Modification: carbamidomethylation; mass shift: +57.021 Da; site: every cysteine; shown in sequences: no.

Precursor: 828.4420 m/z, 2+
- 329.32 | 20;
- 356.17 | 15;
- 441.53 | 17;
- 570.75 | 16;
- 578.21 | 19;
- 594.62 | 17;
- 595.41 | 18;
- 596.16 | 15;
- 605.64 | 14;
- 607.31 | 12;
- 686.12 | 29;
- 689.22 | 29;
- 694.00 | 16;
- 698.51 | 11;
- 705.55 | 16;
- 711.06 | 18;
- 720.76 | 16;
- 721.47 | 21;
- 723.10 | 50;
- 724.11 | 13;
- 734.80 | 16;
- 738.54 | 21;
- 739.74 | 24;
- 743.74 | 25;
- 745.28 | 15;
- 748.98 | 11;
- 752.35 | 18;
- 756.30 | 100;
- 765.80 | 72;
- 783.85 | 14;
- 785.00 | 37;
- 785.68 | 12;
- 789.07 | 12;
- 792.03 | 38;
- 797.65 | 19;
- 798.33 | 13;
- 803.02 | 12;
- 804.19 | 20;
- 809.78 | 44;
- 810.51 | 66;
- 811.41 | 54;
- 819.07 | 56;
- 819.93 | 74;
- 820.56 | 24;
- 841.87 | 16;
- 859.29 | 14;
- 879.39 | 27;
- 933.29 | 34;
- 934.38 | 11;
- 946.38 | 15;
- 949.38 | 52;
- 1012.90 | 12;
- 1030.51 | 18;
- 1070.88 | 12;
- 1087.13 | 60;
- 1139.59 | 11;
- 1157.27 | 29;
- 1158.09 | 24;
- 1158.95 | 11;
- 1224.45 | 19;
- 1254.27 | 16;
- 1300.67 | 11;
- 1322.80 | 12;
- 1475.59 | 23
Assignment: VAVNDAHLLQYNHR(+6)
Posterior probability: 99%
Formula: C66[13C]6H112N24O21; Cleavages seen: 6 of 13; Protein: Galectin-3 (Lgals3, P16110); Organism: Mus musculus
Peaks accounted for:
- 329.32 | 20 [?];
- 356.17 | 15 [a4+];
- 441.53 | 17 [?];
- 570.75 | 16 [?];
- 578.21 | 19 [y4-NH3+];
- 594.62 | 17 [?];
- 595.41 | 18 [?];
- 596.16 | 15 [?];
- 605.64 | 14 [?];
- 607.31 | 12 [?];
- 686.12 | 29 [?];
- 689.22 | 29 [b7-H2O+];
- 694.00 | 16 [y11++];
- 698.51 | 11 [?];
- 705.55 | 16 [?];
- 711.06 | 18 [?];
- 720.76 | 16 [?];
- 721.47 | 21 [?];
- 723.10 | 50 [y5+];
- 724.11 | 13 [y5+ isotope];
- 734.80 | 16 [?];
- 738.54 | 21 [?];
- 739.74 | 24 [?];
- 743.74 | 25 [?];
- 745.28 | 15 [?];
- 748.98 | 11 [?];
- 752.35 | 18 [?];
- 756.30 | 100 [?];
- 765.80 | 72 [?];
- 783.85 | 14 [?];
- 785.00 | 37 [?];
- 785.68 | 12 [?];
- 789.07 | 12 [?];
- 792.03 | 38 [?];
- 797.65 | 19 [?];
- 798.33 | 13 [?];
- 803.02 | 12 [?];
- 804.19 | 20 [?];
- 809.78 | 44 [?];
- 810.51 | 66 [?];
- 811.41 | 54 [?];
- 819.07 | 56 [precursor-H2O++];
- 819.93 | 74 [?];
- 820.56 | 24 [?];
- 841.87 | 16 [?];
- 859.29 | 14 [?];
- 879.39 | 27 [?];
- 933.29 | 34 [b9+];
- 934.38 | 11 [b9+ isotope];
- 946.38 | 15 [?];
- 949.38 | 52 [y7+];
- 1012.90 | 12 [?];
- 1030.51 | 18 [?];
- 1070.88 | 12 [?];
- 1087.13 | 60 [?];
- 1139.59 | 11 [?];
- 1157.27 | 29 [y9+];
- 1158.09 | 24 [y9+ isotope];
- 1158.95 | 11 [?];
- 1224.45 | 19 [b11+];
- 1254.27 | 16 [?];
- 1300.67 | 11 [?];
- 1322.80 | 12 [?];
- 1475.59 | 23 [b13+]

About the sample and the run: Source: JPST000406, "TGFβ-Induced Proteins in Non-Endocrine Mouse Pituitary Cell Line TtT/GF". The sample derives from Mus musculus. Recorded for this sample: strain: TtT/GF; material: cultured cells; silac mix: vehicle (light) and SB431542 TGFβ receptor I inhibitor (heavy); fraction: fraction 16. Cleavage enzyme: trypsin. Mass spectrometer used: LTQ Orbitrap. Fragments were measured at unit resolution, so match them within 0.5 m/z.